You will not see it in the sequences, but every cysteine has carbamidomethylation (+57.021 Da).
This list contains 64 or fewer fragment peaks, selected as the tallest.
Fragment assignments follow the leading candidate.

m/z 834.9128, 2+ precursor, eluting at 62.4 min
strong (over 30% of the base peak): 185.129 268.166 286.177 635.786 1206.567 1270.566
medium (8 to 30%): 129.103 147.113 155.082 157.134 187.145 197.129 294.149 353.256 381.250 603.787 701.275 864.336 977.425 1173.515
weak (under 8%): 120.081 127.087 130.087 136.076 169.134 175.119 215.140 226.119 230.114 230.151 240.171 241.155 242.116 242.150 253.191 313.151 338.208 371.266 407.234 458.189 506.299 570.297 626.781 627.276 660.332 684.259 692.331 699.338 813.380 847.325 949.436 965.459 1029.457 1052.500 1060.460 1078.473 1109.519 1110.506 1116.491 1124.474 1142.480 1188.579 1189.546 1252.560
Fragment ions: 127.09: int(PG-CO) | 129.10: y1-H2O | 130.09: y1-NH3 | 136.08: immonium Y | 147.11: y1 | 155.08: int(PG) | 157.13: a2 | 185.13: b2 | 187.15: int(LT-CO) | 197.13: int(LT-H2O) | 215.14: int(LT) | 230.15: y2-CH4SO | 242.12: int(PGS) | 268.17: b3-H2O | 286.18: b3 | 294.15: y2 | 381.25: b4-H2O | 407.23: y3 | 458.19: int(PGSSE) | 506.30: y4-CH4SO | 570.30: y4 | 603.79: y11-CH4SO++ | 626.78: y11-H2O++ | 627.28: y11-NH3++ | 635.79: y11++ | 660.33: y12-CH4SO++ | 692.33: y12++ | 699.34: y5 | 813.38: y6 | 965.46: y8-CH4SO | 1029.46: y8 | 1109.52: y10-CH4SO | 1116.49: y9 | 1173.52: y10 | 1206.57: y11-CH4SO | 1252.56: y11-H2O | 1270.57: y11
Proposed peptide: ALTLPGSSENEYIM[+15.9949]K - firm, 99%
Modified residues: oxidation on M14 | Molecular formula: C72H117N17O26S | Monoisotopic mass: 1667.8076 Da | Mass error: +2.0 ppm | Explained intensity: 81% | Backbone bonds with an ion: 12 of 14 | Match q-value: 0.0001 | Taxon: Homo sapiens | Precursor neutral mass: 1667.811 Da

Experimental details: In terms of species, the sample is from Homo sapiens. Conditions of this sample: time: 7 h; method: label-free. Digestion protease: trypsin. Ion dissociation was performed by HCD.